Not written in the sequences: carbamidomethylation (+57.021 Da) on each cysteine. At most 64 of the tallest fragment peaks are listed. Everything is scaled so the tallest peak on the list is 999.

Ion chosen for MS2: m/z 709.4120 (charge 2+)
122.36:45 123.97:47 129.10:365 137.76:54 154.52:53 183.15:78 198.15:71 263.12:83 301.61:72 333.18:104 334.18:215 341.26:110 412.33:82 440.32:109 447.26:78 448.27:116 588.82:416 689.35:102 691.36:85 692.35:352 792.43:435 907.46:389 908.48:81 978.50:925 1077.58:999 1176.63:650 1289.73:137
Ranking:
1) KLVVADTYKPAGR | 99%
Molecular formula: C64H108N18O18
Mass error: +0.4 ppm
Cleavages seen: 6 of 12
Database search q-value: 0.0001
Organism: Trichoplusia ni
Residues whose order the peaks leave open: T7-R13
Peaks accounted for:
- b3, 341.26
- b4, 440.32
- y11^2, 588.82
- y7, 792.43
- y8, 907.46
- y9, 978.50
- y10, 1077.58
- y11, 1176.63
- y12, 1289.73

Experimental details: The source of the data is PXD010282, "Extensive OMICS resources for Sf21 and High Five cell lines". Organisms in this study: Spodoptera frugiperda and Trichoplusia ni. Conditions of this sample: strain: High Five; material: cells; extract: tryptic peptides, high pH reversed-phase prefractionated; method: MaxQuant Andromeda peak list, HCD FTMS. Digestion enzyme: trypsin. Fragment m/z values are singly charged equivalents where a charge could be assigned, and as recorded otherwise.